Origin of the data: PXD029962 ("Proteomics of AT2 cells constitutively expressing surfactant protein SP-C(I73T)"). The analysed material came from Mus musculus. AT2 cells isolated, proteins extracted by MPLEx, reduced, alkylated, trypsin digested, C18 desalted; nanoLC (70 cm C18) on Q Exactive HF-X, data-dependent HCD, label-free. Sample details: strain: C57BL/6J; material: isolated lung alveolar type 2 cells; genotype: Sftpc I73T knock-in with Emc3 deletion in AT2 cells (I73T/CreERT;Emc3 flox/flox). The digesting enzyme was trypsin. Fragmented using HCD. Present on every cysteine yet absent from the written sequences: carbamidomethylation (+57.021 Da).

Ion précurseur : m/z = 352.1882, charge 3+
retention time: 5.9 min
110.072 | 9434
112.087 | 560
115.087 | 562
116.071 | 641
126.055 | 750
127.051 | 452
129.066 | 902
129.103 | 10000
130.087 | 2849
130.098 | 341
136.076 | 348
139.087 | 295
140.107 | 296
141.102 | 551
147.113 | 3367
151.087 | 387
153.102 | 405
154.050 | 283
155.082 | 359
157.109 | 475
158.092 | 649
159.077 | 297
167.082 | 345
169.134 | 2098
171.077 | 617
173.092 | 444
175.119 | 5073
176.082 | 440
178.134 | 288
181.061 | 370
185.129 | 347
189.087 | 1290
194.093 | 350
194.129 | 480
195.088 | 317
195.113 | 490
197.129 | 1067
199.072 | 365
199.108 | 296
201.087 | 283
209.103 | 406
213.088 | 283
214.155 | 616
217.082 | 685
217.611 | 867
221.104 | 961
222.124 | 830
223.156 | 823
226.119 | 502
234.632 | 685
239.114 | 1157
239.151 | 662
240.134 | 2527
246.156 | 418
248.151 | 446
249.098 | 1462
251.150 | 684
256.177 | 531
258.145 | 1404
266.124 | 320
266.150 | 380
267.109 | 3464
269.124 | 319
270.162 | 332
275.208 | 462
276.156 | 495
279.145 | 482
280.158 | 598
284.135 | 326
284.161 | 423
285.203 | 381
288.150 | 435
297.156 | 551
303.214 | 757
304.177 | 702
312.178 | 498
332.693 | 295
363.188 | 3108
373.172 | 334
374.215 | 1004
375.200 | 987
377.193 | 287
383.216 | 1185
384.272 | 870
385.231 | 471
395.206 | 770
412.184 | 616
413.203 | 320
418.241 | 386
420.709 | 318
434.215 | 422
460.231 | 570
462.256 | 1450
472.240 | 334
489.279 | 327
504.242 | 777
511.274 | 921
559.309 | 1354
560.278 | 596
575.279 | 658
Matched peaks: y1 +K (147.11), y2 +E (276.16), y3 +S (363.19), y4 +V (462.26), y5 +P (559.31), y5²⁺ (280.16), b2 +HE (267.11), b3 +K (395.21), b5²⁺ +TP (297.16), y1-H2O (129.10), y1-NH3 (130.09), y2-H2O (258.15), y3-H2O²⁺ (173.09), b2-H2O (249.10), b3-H2O (377.19), b5-H2O²⁺ (288.15), a2 (239.11), internal PVS-H2O (266.15), internal PVS (284.16), internal PVSE (413.20), immonium H (110.07)
Leading candidate: HEKTPVSEK
Confidence in the match: strong, 90%
Other candidates: none close
Molecular formula: C45H75N13O16
Calculated monoisotopic mass: 1053.5455 Da
Matched intensity: 46%
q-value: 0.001
Species: Bos taurus
Precursor neutral mass: 1053.543 Da
Order not fixed by the main ion series: H1-E2